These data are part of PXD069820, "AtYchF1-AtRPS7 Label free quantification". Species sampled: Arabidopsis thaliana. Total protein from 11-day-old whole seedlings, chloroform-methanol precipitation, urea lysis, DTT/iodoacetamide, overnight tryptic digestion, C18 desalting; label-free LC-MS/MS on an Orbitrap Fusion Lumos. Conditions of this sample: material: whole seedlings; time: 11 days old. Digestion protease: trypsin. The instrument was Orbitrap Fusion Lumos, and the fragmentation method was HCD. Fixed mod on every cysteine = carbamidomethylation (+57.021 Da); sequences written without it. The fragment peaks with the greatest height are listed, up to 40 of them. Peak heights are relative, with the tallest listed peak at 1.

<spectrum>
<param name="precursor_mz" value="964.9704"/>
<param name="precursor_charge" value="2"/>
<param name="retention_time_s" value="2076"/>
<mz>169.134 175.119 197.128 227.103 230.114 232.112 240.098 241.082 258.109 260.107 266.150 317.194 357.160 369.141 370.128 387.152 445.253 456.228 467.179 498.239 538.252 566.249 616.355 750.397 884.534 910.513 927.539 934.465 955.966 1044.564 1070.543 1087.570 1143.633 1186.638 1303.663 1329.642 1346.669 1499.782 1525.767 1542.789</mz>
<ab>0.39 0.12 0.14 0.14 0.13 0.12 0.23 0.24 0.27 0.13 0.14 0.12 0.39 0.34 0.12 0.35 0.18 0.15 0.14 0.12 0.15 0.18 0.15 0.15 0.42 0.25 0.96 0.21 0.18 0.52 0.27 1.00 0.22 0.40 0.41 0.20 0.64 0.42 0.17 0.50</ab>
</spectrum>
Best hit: QEEPVCVCPTLK[Carbamyl]QAAR, 0.90
Modified residues: carbamylation on K12 | Elemental formula: C79H133N25O27S2 | Theoretical neutral mass: 1927.9244 Da | Mass error: +0.9 ppm | Intensity explained: 76% | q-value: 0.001 | Species: Arabidopsis thaliana | Neutral mass: 1927.926 Da | Residues whose order the peaks leave open: Q1-E2, P4-V5, P9-L11
Annotation: {"int PV-CO": 169.13, "y1": 175.12, "int PV": 197.13, "int EP": 227.10, "a2": 230.11, "int VC-CO": 232.11, "b2-H2O": 240.10, "b2-NH3": 241.08, "b2": 258.11, "int VC": 260.11, "y3": 317.19, "int PVC": 357.16, "b3-H2O": 369.14, "b3-NH3": 370.13, "b3": 387.15, "y4": 445.25, "int PVCV": 456.23, "b4-NH3": 467.18, "b5-NH3": 566.25, "y5": 616.36, "y8-NH3": 910.51, "y8": 927.54, "parent-H2O^2": 955.97, "y9-NH3": 1070.54, "y9": 1087.57, "y10": 1186.64, "y11-NH3": 1329.64, "y11": 1346.67, "y13-NH3": 1525.77, "y13": 1542.79}